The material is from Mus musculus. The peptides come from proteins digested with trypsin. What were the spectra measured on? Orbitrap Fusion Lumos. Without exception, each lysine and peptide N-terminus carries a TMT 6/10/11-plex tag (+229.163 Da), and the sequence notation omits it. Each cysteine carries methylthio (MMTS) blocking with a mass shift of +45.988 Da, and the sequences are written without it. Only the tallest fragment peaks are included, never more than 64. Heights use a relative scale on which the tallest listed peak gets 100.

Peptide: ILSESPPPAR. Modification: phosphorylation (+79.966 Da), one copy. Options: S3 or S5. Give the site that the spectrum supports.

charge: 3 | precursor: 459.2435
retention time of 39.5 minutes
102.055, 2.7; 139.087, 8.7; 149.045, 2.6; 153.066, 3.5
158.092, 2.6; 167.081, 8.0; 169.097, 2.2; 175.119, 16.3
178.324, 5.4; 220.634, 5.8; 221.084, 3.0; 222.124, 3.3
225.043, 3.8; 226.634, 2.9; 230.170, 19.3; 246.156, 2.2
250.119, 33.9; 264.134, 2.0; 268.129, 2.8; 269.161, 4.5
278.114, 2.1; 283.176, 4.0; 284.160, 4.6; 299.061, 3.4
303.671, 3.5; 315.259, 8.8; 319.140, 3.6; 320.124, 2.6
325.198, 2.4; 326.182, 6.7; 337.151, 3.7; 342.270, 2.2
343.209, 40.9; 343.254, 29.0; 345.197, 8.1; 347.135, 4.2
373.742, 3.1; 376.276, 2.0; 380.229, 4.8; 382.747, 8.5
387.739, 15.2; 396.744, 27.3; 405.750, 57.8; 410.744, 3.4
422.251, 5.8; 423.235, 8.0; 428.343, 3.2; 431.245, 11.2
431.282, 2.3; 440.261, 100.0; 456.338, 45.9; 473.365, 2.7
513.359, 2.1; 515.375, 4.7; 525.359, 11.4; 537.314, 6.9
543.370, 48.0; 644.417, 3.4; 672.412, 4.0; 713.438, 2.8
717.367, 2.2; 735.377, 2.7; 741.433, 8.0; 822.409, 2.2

S5 carries the modification: ILSES[Phospho]PPPAR. Evidence: b3 at 543.370 and b4 at 672.412. Fits S5. Does not fit S3.

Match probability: 0.99
Peak identities:
mz,ion
102.055,imm. E
158.092,y1-NH3
169.097,internal PA
175.119,y1
220.634,y4^2+
230.170,tag ion
246.156,y2
269.161,y5^2+
303.671,y6-H3PO4^2+
315.259,a1
325.198,y3-H2O
326.182,y3-NH3
343.209,y3
343.254,b1
422.251,y4-H2O
423.235,y4-NH3
428.343,a2
440.261,y4
456.338,b2
515.375,a3
525.359,b3-H2O
537.314,y5
543.370,b3
644.417,a4
672.412,b4
735.377,y7-H3PO4
741.433,b5-H3PO4
822.409,y8-H3PO4